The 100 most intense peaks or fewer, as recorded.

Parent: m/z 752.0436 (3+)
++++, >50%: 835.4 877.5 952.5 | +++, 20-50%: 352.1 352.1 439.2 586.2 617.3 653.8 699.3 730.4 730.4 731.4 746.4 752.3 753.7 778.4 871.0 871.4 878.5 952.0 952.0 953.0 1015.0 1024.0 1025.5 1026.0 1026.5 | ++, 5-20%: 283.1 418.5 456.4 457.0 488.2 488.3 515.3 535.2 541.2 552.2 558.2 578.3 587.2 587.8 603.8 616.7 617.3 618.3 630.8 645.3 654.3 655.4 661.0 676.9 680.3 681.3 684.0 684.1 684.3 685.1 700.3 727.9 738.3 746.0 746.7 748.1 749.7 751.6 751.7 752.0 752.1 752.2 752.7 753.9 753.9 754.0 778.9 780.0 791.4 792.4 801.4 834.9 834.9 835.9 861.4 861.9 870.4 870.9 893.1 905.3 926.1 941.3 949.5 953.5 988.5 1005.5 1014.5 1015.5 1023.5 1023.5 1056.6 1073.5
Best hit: GFFYAIGHTPNTAFLENQVK
Assignment confidence: 0.99
Theoretical neutral mass: 2253.1219 Da
Error: -5.7 ppm
Explained intensity: 34%
Bond coverage: 11 of 19
Protein: Thioredoxin reductase (ntr1, W8VNN5)
Location: 243-262
Neutral mass: 2253.109 Da
Peak labels: 488.2 = y4, 617.3 = y5, 730.4 = y6, 877.5 = y7, 630.8 = y11(2+), 778.4 = y14(2+), 835.4 = y15(2+), 870.4 = y16(2+), 952.5 = y17(2+), 1025.5 = y18(2+), 352.1 = b3, 515.3 = b4, 586.2 = b5, 699.3 = b6, 653.8 = b12(2+), 738.3 = b7-18, 587.2 = b5+i, 700.3 = b6+i, 878.5 = y7+i

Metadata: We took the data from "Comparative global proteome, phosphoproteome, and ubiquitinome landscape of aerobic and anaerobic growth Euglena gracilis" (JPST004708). In terms of species, the sample is from Euglena gracilis. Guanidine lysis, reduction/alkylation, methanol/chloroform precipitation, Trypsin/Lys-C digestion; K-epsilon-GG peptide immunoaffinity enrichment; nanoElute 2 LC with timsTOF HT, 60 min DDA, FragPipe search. Experimental condition: strain: NIES-48; material: cells; treatment: aerobic; medium: nitrogen-free modified Cramer-Myers medium pH 3.5; extract: K-epsilon-GG ubiquitin remnant peptide enrichment; method: timsTOF HT, 60 min gradient, DDA. The sample was digested using trypsin. The fragment scans are low resolution (about ±0.5 m/z).